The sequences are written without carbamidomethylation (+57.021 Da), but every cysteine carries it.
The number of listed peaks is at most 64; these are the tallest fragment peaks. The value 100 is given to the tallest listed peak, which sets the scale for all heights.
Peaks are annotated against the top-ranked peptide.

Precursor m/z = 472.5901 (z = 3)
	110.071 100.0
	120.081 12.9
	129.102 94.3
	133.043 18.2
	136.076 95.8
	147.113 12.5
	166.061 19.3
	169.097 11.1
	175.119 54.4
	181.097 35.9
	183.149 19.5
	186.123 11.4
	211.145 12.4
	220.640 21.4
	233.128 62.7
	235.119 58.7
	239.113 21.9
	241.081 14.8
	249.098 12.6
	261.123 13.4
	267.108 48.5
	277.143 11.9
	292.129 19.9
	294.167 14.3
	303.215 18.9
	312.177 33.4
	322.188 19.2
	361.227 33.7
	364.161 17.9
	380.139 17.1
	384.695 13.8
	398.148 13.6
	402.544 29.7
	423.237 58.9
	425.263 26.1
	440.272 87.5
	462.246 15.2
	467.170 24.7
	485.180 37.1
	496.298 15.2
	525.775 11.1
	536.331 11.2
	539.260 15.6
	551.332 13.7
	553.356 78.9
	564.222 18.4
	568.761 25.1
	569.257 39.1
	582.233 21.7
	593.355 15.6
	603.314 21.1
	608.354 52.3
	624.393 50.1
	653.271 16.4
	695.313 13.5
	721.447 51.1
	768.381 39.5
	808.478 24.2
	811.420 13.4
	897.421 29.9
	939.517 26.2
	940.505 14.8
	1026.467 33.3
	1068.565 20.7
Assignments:
Imm-H 110.07
y1-H2O 129.10
y1 147.11
a2 183.15
b2 211.15
y3^2 220.64
y2 303.22
int(ALH) 322.19
y6^2 361.23
int(PHE) 364.16
int(HEM-H2O) 380.14
int(HEM) 398.15
y10^3 402.54
y3 440.27
int(HEMS) 485.18
y9-H2O^2 525.78
y4-NH3 536.33
y4 553.36
int(PHEMS) 582.23
y10^2 603.31
y5 624.39
b6 695.31
y6 721.45
y7 808.48
y8 939.52
y9 1068.57
Suggested sequence: LPHEMSPALHRK (near certain, 99%)
Mods: none
Calculated monoisotopic mass: 1414.7503 Da
Precursor mass error: -1.3 ppm
Explained intensity: 45%
Observed mass: 1414.748 Da

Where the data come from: Peptide fragmentation: HCD. Source: synthetic peptides.